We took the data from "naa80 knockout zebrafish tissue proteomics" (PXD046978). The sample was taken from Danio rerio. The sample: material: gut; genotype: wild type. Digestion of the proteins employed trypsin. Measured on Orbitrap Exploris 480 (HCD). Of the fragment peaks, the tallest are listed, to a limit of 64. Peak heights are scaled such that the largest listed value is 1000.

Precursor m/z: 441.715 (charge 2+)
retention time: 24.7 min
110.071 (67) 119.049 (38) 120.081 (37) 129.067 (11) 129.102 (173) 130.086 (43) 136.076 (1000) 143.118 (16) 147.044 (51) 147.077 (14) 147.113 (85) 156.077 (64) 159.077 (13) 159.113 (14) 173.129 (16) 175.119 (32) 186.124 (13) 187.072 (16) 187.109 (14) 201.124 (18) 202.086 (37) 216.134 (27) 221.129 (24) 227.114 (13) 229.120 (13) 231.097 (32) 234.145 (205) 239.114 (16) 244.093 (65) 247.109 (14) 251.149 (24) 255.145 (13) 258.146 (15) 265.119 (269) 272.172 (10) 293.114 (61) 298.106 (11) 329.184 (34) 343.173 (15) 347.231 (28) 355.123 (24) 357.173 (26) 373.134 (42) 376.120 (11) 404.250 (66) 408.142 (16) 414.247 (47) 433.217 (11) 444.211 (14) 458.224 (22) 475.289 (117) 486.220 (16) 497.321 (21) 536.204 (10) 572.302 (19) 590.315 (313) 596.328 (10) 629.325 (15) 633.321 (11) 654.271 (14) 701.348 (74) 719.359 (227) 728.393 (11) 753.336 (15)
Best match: YEDAGISK, probability 0.99
Elemental formula: C38H59N9O15
Calculated mass: 881.4131 Da
Explained intensity: 78%
Protein match: Transaldolase (taldo1, Q6P6Y0)
Residues: 129-136
Precursor neutral mass: 881.415 Da
Peptide ends: one end was not made by the enzyme
Order taken from the database: none
Peak assignments:
* 129.067 = int(AG)
* 129.102 = y1-H2O+
* 130.086 = y1-NH3+
* 136.076 = imm. Y
* 147.113 = y1+
* 159.077 = int(DA-CO)
* 173.129 = int(IS-CO)
* 187.072 = int(DA)
* 201.124 = int(IS)
* 216.134 = y2-H2O+
* 234.145 = y2+
* 244.093 = int(DAG)
* 258.146 = int(GIS)
* 265.119 = a2+
* 293.114 = b2+
* 329.184 = int(AGIS)
* 347.231 = y3+
* 373.134 = int(EDAG)
* 404.250 = y4+
* 408.142 = b3+
* 475.289 = y5+
* 536.204 = b5+
* 572.302 = y6-H2O+
* 590.315 = y6+
* 701.348 = y7-H2O+
* 719.359 = y7+